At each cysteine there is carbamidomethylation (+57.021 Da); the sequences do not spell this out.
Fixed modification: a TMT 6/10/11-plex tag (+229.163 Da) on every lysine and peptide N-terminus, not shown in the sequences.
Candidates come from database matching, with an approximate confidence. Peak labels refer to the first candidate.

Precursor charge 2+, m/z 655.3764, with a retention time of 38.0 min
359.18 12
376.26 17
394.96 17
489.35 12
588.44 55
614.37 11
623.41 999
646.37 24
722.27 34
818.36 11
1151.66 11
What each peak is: y1 +K 376.26; y2 +L 489.35; y3 +V 588.44; b4 722.27; p-H2O²⁺ 646.37
Best candidate: EM(ox)TDVLK - 0.75; alternatively ESM(ox)ELVK - 0.15
Another sequence also explains some of the peaks.

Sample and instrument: The biological material was derived from Homo sapiens. Sample conditions: run type: fraction series; strain: Jurkat; material: cells; health: T-cell acute lymphoblastic leukemia cell line; time: 4 hours; tmt channels: vehicle (DMSO) x3, ALV1 1 µM, ALV2 1 µM; fraction: 2. enzyme=trypsin. Recorded with CID fragmentation (instrument: Orbitrap Fusion Lumos). Fragments were measured at unit resolution, so match them within 0.5 m/z.